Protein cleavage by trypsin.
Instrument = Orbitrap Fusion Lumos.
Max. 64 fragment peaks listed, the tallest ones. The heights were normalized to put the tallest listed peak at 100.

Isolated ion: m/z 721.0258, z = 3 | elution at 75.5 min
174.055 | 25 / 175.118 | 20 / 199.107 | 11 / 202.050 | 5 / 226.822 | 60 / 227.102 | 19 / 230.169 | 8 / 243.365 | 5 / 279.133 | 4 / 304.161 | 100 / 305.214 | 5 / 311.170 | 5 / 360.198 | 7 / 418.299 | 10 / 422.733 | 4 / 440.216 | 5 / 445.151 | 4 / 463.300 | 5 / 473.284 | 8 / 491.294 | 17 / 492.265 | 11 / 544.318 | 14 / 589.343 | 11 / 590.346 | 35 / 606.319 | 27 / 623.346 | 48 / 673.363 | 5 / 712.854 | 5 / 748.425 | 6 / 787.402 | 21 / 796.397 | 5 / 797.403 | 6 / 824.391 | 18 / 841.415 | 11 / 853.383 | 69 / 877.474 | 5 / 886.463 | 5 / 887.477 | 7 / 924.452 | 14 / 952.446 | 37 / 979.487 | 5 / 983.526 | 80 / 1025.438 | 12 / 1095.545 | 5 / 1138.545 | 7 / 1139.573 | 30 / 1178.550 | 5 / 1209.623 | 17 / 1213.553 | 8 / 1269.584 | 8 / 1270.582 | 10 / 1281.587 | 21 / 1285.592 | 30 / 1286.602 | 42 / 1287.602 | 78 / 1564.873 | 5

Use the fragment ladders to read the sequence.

Taking the precursor at m/z 721.0258 with its charge of 3+, we get a neutral mass of 2160.056 Da.

From the C-terminus, the y series, with water plus one proton (19.018) as its origin:
y1 175.118: +156.100 = R
y3 360.198: +185.080 = perhaps A + N, or G + Q (order unknown)
y4 473.284: +113.086 = L/I
y5 544.318: +71.034 = A
y6 673.363: +129.045 = E
y7 787.402: +114.039 = N
y8 886.463: +99.061 = V
y9 983.526: +97.063 = P
y11 1209.623: +226.097 = perhaps E + P (order unknown)
From the end of the y ladder to the whole peptide (MH+): 951.44 = a gap (residues unknown)

b-ion series, N-terminus onward, starting at 1.007 (a proton):
b1 491.294: +490.287 = W with the terminal +304.21
b2 606.319: +115.025 = D
b ion 824.391: +218.072 = perhaps A + M(+15.99), or M + S (order unknown)
b ion 952.446: +128.055 = Q
b ion 1178.550: +226.104 = perhaps E + P (order unknown)

That gives (+304.21)-WD<218.072>Q<226.104>PVNEAL<185.080>R; these steps do not settle the rest. Read L as L or I.

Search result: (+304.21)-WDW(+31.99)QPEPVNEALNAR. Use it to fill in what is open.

Gap 218.072 -> W(+31.99) (218.069)
Gap 226.104 -> PE (226.095)
Gap 185.080 -> NA (185.080)
Calculated mass 2160.056 Da; observed 2160.056 Da.

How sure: 0.90
Fragment matches: 175.118 is y1, 305.214 is intact tag, 311.170 is internal PVN, 360.198 is y3, 440.216 is internal EPVN, 463.300 is a1, 473.284 is y4, 491.294 is b1, 492.265 is y9^2+, 544.318 is y5, 606.319 is b2, 673.363 is y6, 787.402 is y7, 796.397 is a3, 824.391 is b3, 886.463 is y8, 924.452 is a4, 952.446 is b4, 983.526 is y9, 1095.545 is y10-NH3, 1178.550 is b6, 1209.623 is y11